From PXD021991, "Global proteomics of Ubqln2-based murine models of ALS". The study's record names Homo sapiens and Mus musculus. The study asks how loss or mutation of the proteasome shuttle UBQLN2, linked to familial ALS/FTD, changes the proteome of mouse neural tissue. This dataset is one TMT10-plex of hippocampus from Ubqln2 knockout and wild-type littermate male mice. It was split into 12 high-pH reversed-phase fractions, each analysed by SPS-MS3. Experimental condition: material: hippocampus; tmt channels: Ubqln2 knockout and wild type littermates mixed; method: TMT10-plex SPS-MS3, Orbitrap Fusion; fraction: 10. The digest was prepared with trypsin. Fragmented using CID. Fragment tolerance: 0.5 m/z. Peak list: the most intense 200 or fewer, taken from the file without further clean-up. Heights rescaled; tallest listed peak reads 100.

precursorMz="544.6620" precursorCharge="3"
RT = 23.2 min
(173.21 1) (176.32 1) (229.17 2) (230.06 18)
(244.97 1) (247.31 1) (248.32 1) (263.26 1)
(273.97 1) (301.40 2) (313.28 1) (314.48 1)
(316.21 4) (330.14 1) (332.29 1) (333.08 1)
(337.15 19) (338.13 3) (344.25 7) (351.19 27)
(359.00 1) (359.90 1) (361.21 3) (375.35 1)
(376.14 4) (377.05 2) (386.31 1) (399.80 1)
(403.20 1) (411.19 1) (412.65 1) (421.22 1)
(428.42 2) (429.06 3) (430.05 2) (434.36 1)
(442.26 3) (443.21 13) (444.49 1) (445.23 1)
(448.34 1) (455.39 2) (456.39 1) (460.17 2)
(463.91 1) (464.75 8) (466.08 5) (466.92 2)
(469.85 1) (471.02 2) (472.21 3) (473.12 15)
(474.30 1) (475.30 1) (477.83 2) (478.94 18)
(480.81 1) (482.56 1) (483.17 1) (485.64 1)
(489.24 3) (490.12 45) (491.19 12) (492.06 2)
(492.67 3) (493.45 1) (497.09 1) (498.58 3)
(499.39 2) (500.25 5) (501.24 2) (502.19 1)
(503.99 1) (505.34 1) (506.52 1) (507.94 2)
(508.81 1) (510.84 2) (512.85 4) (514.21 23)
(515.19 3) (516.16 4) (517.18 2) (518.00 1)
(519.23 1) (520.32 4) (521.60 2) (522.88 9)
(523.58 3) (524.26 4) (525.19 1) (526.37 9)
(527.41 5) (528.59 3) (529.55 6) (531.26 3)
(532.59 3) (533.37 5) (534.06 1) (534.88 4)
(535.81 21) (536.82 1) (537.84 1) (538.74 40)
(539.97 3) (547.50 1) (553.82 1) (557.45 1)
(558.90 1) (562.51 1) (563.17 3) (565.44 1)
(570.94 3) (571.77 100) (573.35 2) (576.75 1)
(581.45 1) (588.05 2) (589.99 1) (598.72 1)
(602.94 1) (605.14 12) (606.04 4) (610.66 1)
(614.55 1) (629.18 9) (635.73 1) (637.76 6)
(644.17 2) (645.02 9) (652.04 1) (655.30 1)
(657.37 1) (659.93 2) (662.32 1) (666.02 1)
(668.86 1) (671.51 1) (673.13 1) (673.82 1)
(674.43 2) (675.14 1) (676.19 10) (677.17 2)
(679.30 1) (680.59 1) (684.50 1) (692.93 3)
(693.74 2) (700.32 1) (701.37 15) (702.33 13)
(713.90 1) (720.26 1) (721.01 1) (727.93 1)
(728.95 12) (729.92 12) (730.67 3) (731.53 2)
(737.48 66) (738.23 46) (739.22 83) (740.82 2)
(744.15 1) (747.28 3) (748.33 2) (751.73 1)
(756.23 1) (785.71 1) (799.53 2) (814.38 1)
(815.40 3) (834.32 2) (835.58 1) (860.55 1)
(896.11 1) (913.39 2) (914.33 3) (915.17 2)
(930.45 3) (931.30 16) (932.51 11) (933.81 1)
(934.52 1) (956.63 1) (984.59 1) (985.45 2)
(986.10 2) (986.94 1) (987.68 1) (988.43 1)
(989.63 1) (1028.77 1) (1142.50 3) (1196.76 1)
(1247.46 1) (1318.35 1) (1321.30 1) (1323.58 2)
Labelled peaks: 376.14 -> y1 | 490.12 -> y2 | 605.14 -> y3 | 676.19 -> y4 | 747.28 -> y5 | 834.32 -> y6 | 931.30 -> y7 | 466.08 -> y7^2+ | 645.02 -> y8^2+ | 701.37 -> b2 | 351.19 -> b2^2+ | 443.21 -> b4^2+ | 478.94 -> b5^2+ | 514.21 -> b6^2+ | 1142.50 -> b7 | 571.77 -> b7^2+ | 629.18 -> b8^2+ | 472.21 -> y2-H2O | 473.12 -> y2-NH3 | 914.33 -> y7-NH3 | 538.74 -> p-H2O^3+ | 377.05 -> y1 isotope | 474.30 -> y2-NH3 isotope | 491.19 -> y2 isotope | 606.04 -> y3 isotope | 677.17 -> y4 isotope | 915.17 -> y7-NH3 isotope
Peptide call: [+229.1629]-NK[+229.1629]PSAADNK[+229.1629] - 0.99
Elemental formula: C62[13C]12H125N16[15N]3O21; Monoisotopic mass: 1630.9611 Da; Error: +1.9 ppm; Bonds covered: 8 of 8; Protein match: Microtubule-associated protein 6 (Map6, Q7TSJ2); Protein positions: 474-482; Observed mass: 1630.964 Da; Termini: one end was not made by the enzyme; Order taken from the database: none